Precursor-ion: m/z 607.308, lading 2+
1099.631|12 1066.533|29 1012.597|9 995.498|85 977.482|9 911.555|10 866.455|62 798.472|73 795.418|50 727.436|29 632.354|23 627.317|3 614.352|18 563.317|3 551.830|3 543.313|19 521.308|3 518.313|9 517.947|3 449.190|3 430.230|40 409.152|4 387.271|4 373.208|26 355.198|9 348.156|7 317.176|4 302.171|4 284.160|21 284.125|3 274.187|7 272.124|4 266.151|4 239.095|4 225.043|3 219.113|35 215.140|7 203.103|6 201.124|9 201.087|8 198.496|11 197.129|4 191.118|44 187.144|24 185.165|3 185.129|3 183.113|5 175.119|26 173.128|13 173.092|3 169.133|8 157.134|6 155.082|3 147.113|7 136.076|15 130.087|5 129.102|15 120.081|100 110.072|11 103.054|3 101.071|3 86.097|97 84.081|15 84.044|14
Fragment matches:
immonium E-H2O: 84.04
immonium L/I: 86.10
immonium F: 120.08
immonium Y: 136.08
internal-AE-CO: 173.09
y1+: 175.12
a2+: 191.12
internal-AE: 201.09
b2+: 219.11
internal-AEA: 272.12
y2+: 274.19
b3+: 348.16
y3+: 387.27
internal-YNM: 409.15
y4+: 518.31
y5+: 632.35
y6+: 795.42
y7+: 866.46
y8-H2O+: 977.48
y8+: 995.50
y9+: 1066.53
Proposed sequence: FAEAYNMLVR
How sure: secure, 99%
PTMs: none
Elemental formula: C55H84N14O15S
Theoretical neutral mass: 1212.5961 Da
Backbone bonds with an ion: 9 of 9
Protein: VHS-domain-containing protein (A0A5K4FER3)
Residues: 127-136
Protein's organism: Schistosoma mansoni

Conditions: Sample origin: Schistosoma mansoni. Sample conditions: material: esophageal fragment; time: adult, 45 days after mouse infection. Protease for the digest: trypsin.